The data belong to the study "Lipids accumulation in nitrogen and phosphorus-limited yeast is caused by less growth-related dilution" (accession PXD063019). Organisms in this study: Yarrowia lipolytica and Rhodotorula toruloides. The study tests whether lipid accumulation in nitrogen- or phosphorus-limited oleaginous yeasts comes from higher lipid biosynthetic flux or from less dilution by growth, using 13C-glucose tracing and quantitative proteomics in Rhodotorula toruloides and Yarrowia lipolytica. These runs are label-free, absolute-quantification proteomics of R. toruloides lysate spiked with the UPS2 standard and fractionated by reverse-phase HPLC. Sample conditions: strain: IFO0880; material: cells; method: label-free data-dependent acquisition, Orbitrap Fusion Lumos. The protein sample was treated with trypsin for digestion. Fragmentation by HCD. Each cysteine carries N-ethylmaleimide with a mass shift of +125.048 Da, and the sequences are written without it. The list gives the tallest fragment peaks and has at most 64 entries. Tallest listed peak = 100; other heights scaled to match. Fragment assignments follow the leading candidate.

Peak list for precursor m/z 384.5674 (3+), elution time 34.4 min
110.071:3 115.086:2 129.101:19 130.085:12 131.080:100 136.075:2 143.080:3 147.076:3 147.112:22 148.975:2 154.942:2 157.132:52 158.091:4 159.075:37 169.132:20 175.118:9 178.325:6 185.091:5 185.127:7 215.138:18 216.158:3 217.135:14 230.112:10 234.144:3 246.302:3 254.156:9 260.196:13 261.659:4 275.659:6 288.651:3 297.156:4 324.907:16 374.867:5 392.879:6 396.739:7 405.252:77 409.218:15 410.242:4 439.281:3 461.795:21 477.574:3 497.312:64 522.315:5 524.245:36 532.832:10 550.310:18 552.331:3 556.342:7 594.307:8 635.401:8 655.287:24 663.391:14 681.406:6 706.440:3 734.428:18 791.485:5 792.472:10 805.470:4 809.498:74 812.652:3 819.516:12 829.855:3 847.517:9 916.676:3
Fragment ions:
* 147.11 = y1 +K
* 260.20 = y2 +L
* 556.34 = y5 +PAQ
* 809.50 = y7 +PR
* 405.25 = y7 2+
* 461.80 = y8 2+ +L
* 497.31 = y9 2+ +A
* 532.83 = y10 2+ +A
* 159.08 = b2 +SA
* 230.11 = b3 +A
* 129.10 = y1-H2O
* 130.09 = y1-NH3
* 792.47 = y7-NH3
* 396.74 = y7-NH3 2+
* 131.08 = a2
* 115.09 = int. AA-CO
* 143.08 = int. AA
* 157.13 = int. AL-CO
* 185.13 = int. AL
* 297.16 = int. PAQ
* 550.31 = int. PRPAQ
* 663.39 = int. PRPAQL
Suggested sequence: SAALPRPAQLK
Confidence in the match: low, 50%
Not ruled out: SAAIPRPAQLK (low, 50%)
Observed mass: 1150.680 Da